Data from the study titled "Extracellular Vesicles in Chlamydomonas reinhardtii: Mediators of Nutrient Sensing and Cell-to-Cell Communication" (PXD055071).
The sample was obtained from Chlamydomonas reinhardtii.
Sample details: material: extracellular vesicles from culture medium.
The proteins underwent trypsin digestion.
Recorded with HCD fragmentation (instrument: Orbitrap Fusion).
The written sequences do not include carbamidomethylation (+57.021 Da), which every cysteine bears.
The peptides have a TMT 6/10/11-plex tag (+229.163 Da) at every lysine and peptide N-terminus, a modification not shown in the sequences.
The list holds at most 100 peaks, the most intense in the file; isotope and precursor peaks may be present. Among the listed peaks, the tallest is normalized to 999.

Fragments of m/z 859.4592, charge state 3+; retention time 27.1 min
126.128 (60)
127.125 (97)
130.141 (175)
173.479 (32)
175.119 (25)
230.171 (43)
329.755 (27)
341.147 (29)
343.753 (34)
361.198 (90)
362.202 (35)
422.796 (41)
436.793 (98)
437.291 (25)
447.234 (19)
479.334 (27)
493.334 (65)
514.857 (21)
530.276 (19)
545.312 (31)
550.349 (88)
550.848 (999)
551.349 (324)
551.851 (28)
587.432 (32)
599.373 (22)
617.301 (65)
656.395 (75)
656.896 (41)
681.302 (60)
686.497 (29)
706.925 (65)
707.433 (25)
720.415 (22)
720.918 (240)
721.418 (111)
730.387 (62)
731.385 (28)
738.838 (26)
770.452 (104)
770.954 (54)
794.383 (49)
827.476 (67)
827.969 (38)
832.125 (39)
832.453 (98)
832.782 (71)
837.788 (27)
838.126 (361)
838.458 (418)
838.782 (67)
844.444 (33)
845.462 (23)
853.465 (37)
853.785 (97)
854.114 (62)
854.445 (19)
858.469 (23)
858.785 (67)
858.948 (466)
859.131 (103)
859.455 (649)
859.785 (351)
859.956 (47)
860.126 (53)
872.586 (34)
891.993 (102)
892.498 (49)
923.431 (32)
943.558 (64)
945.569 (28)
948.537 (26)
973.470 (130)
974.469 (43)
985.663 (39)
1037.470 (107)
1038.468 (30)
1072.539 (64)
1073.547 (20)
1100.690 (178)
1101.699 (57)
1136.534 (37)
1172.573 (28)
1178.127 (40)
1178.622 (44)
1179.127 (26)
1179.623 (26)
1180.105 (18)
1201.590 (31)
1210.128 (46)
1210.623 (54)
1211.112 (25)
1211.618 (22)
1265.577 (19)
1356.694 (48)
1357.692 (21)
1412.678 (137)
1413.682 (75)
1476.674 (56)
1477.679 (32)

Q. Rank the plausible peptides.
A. KVWLDPNEVNEISM[Oxidation]ANSR
ID confidence: 99%

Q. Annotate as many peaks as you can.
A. 126.128 tag reporter, 127.125 tag reporter, 130.141 tag reporter, 175.119 y1, 230.171 tag ion, 341.147 internal PNE, 343.753 b2²⁺, 436.793 b3²⁺, 437.291 b3²⁺ 13C, 447.234 y4, 493.334 b4²⁺, 550.848 b5²⁺, 551.349 b5²⁺ 13C, 551.851 b5²⁺ 13C2, 587.432 b1, 599.373 b6²⁺, 617.301 y6-CH4SO, 656.395 b7²⁺, 656.896 b7²⁺ 13C, 681.302 y6, 686.497 b2, 720.918 b8²⁺, 721.418 b8²⁺ 13C, 730.387 y7-CH4SO, 731.385 y7-CH4SO 13C, 738.838 y13²⁺, 770.452 b9²⁺, 770.954 b9²⁺ 13C, 794.383 y7, 827.476 b10²⁺, 838.126 precursor-CH4SO³⁺, 838.458 precursor-CH4SO³⁺ 13C, 853.785 precursor-NH3³⁺, 854.114 precursor-NH3³⁺ 13C, 854.445 precursor-NH3³⁺ 13C2, 859.455 precursor³⁺, 859.785 precursor³⁺ 13C, 860.126 precursor³⁺ 13C2, 872.586 b3, 891.993 b11²⁺, 892.498 b11²⁺ 13C, 923.431 y8, 948.537 b12²⁺, 973.470 y9-CH4SO, 974.469 y9-CH4SO 13C, 985.663 b4, 1037.470 y9, 1038.468 y9 13C, 1072.539 y10-CH4SO, 1073.547 y10-CH4SO 13C, 1100.690 b5, 1101.699 b5 13C, 1136.534 y10, 1201.590 y11-CH4SO, 1265.577 y11, 1412.678 y13-CH4SO, 1413.682 y13-CH4SO 13C, 1476.674 y13, 1477.679 y13 13C

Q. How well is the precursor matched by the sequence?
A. m/z (calc) = 859.4563; error = +3.4 ppm.